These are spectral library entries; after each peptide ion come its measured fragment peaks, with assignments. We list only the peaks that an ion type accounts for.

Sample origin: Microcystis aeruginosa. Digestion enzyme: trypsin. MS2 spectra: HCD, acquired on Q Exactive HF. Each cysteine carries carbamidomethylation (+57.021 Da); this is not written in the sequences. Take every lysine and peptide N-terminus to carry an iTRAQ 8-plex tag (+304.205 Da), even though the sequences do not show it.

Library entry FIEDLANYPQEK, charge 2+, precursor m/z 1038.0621
136.0757 | 28 Imm-Y
305.2092 | 48 whole tag
355.1592 | 11 internal PQE
424.2820 | 19 a1
451.3154 | 100 y1
452.2732 | 72 b1
565.3633 | 21 b2
580.3564 | 15 y2
694.4016 | 14 b3
805.4689 | 43 y4
809.4300 | 48 b4
922.5120 | 19 b5
968.5259 | 9 y5
993.5517 | 18 b6
1107.5988 | 22 b7
1270.6501 | 12 b8
Confidence: near certain

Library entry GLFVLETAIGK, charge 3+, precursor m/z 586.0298
102.0555 | 18 Imm-E
305.2089 | 29 whole tag
362.2302 | 22 b1
451.3147 | 89 y1
475.3165 | 42 b2
508.3367 | 83 y2
594.3875 | 12 a3
621.4217 | 34 y3
622.3823 | 95 b3
692.4560 | 10 y4
693.4589 | 12 a4
721.4516 | 100 b4
834.5341 | 27 b5
963.5820 | 12 b6
1046.6071 | 10 b7-H2O
Confidence: near certain

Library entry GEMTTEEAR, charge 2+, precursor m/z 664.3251
102.0551 | 12 Imm-E
112.0870 | 13 Imm-R-NH3
158.0923 | 23 y1-NH3
175.1188 | 100 y1
229.1297 | 12 y2-NH3
246.1556 | 95 y2
305.2103 | 12 whole tag
362.2298 | 24 b1
375.1971 | 18 y3
463.2781 | 10 a2
491.2731 | 25 b2
622.3096 | 10 b3
706.3351 | 8 y6
837.3757 | 18 y7
953.4496 | 11 b6
Confidence: near certain

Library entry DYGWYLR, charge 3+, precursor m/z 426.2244
136.0757 | 100 Imm-Y
158.0923 | 8 y1-NH3
159.0915 | 50 Imm-W
175.1188 | 36 y1
216.1130 | 7 internal GW-CO
244.1077 | 9 internal GW
249.1597 | 10 internal YL-CO
271.1765 | 8 y2-NH3
277.1541 | 3 internal YL
288.2029 | 13 y2
305.2096 | 7 whole tag
420.2360 | 57 b1
434.2405 | 4 y3-NH3
451.2647 | 25 y3
583.2970 | 3 b2
637.3447 | 8 y4
640.3205 | 7 b3
694.3655 | 11 y5
Confidence: near certain